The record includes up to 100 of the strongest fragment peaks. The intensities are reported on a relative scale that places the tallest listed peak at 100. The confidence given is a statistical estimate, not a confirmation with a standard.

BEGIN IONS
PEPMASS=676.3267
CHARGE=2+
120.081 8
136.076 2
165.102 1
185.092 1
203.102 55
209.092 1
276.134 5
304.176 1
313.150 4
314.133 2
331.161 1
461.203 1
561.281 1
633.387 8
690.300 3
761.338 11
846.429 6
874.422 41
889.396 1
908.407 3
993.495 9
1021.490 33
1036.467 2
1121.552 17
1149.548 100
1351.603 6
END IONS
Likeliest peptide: FRC(+57.02)PEAIFQPS (50%); or FRC(+57.02)PEALFQPS (50%)
Identified fragments (first sequence): 1149.548 = b9+; 203.102 = y2+; 874.422 = b7+; 1021.490 = b8+; 1121.552 = a9+; 761.338 = b6+; 993.495 = a8+; 120.081 = F immonium; 846.429 = a7+; 276.134 = int(FQ); 313.150 = y3-H2O+; 690.300 = b5+; 314.133 = y3-NH3+; 185.092 = y2-H2O+; 331.161 = y3+; 461.203 = y4-NH3+; 304.176 = b2+

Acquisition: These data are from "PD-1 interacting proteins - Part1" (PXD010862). Sampled organism(s): Mus musculus. Sample conditions: material: CD4+ effector T cells; extract: Strep-Tactin affinity purification of PD-1 complexes. The digesting enzyme was trypsin. The mass spectrometer used for acquisition was Orbitrap Fusion Lumos. Charge deconvolution was applied to those fragments whose charge was readable.